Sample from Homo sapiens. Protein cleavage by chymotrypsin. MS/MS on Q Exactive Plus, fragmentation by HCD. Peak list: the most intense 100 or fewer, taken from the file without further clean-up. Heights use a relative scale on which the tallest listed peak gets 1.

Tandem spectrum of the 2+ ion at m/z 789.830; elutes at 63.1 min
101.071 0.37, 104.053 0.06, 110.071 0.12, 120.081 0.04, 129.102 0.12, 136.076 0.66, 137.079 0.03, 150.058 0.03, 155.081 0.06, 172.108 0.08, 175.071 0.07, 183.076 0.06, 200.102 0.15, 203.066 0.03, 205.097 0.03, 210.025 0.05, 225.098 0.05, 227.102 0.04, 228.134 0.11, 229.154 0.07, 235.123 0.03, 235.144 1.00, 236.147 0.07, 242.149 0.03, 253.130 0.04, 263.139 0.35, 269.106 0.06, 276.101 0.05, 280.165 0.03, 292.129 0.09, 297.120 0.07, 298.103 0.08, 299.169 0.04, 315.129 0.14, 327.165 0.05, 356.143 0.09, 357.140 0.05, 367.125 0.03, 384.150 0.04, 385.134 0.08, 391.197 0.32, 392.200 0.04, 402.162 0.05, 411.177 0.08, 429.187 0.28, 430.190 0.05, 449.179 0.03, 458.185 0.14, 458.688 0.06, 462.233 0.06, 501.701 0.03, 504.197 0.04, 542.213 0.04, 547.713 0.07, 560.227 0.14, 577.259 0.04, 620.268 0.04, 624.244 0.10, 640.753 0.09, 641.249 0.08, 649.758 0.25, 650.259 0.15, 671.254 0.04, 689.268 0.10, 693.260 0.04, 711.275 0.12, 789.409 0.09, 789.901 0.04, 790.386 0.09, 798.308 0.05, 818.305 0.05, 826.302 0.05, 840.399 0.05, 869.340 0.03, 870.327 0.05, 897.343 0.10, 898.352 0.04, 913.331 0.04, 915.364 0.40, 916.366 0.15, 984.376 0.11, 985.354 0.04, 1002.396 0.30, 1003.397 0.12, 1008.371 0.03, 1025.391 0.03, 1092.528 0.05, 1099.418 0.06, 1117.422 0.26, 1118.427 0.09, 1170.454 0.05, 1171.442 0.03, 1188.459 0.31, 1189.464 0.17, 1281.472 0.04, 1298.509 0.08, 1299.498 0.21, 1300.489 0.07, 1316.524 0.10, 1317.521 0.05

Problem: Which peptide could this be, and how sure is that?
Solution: YVQADSPEEMHSW, 0.99

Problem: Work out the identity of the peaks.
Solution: immonium Q = 101.071 | immonium M = 104.053 | immonium H = 110.071 | immonium Y = 136.076 | immonium Y+i = 137.079 | int(QA-CO) = 172.108 | int(DS-CO) = 175.071 | int(QA) = 200.102 | int(DS) = 203.066 | y1 = 205.097 | int(HS) = 225.098 | int(PE) = 227.102 | int(VQ) = 228.134 | a2 = 235.144 | a2+i = 236.147 | b2 = 263.139 | int(MH) = 269.106 | y2 = 292.129 | int(VQA) = 299.169 | int(QAD) = 315.129 | int(PEE) = 356.143 | b3 = 391.197 | b3+i = 392.200 | int(QADS) = 402.162 | y3-H2O = 411.177 | y3 = 429.187 | y3+i = 430.190 | y7-H2O²⁺ = 449.179 | y7²⁺ = 458.185 | y7²⁺+i = 458.688 | b4 = 462.233 | y8²⁺ = 501.701 | y4-H2O = 542.213 | y4 = 560.227 | b5 = 577.259 | int(PEEMH) = 624.244 | y11-H2O²⁺ = 649.758 | y11-H2O²⁺+i = 650.259 | y5-H2O = 671.254 | y5 = 689.268 | int(PEEMHS) = 711.275 | y6 = 818.305 | y7 = 915.364 | y7+i = 916.366 | y8-H2O = 984.376 | y8 = 1002.396 | y8+i = 1003.397 | y9-H2O = 1099.418 | y9 = 1117.422 | y9+i = 1118.427 | y10-H2O = 1170.454 | y10 = 1188.459 | y10+i = 1189.464 | y11-H2O = 1298.509 | y11-NH3 = 1299.498 | y11 = 1316.524 | y11+i = 1317.521

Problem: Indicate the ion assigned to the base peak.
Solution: Identity of m/z 235.144: a2 - the first 2 residues (YV), charge 1+, minus CO.

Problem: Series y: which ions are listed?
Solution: y1, y2, y3, y4, y5, y6, y7, y8, y9, y10 and y11.

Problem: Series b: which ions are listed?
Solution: b2, b3, b4 and b5.

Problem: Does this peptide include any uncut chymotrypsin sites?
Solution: Yes, 1; the enzyme did not cut after Y1.